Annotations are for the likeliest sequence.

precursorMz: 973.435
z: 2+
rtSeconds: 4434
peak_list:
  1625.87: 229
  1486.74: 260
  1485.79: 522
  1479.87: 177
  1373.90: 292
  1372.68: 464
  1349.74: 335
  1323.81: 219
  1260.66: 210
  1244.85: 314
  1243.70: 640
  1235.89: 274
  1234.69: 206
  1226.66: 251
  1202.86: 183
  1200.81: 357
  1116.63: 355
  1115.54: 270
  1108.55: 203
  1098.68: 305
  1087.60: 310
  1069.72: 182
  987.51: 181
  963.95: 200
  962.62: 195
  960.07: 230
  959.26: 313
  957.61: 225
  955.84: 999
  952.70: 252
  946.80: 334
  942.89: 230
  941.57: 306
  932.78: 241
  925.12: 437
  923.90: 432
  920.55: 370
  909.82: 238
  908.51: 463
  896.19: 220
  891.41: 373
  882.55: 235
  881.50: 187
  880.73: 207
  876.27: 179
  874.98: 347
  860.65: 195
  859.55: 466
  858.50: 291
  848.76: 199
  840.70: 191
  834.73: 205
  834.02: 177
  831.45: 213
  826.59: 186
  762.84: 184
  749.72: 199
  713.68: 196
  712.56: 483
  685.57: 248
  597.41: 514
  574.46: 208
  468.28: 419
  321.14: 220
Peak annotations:
* 321.14 = y2
* 468.28 = y3
* 574.46 = b5
* 597.41 = y4
* 685.57 = b6-H2O
* 712.56 = y5
* 713.68 = y5 iso1
* 831.45 = b7
* 858.50 = y13^2+
* 859.55 = y6
* 860.65 = y6 iso1
* 923.90 = y14^2+
* 941.57 = b8-H2O
* 987.51 = y7
* 1087.60 = b9
* 1115.54 = y8
* 1226.66 = y9-NH3
* 1234.69 = b10
* 1243.70 = y9
* 1244.85 = y9 iso1
* 1349.74 = b11
* 1372.68 = y10
* 1485.79 = y11
* 1486.74 = y11 iso1
* 1625.87 = b13
Candidate sequences:
1. VMTELEQQQFDEFC[Propionamide]K (prob. 99%)
Theoretical neutral mass: 1944.8598 Da; Share of listed intensity explained: 44%; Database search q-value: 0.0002

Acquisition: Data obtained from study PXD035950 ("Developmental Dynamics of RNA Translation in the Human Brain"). The specimen is from Homo sapiens. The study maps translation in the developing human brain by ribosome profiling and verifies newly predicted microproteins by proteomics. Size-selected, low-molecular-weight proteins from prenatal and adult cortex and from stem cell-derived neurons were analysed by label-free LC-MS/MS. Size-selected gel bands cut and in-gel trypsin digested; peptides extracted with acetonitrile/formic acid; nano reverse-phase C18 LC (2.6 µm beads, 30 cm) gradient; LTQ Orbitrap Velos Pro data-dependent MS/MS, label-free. Sample details: material: neurons. enzyme=trypsin. Peptides were fragmented with CID and the spectra were recorded on LTQ Orbitrap Velos. MS2 resolution: low (0.5 m/z tolerance).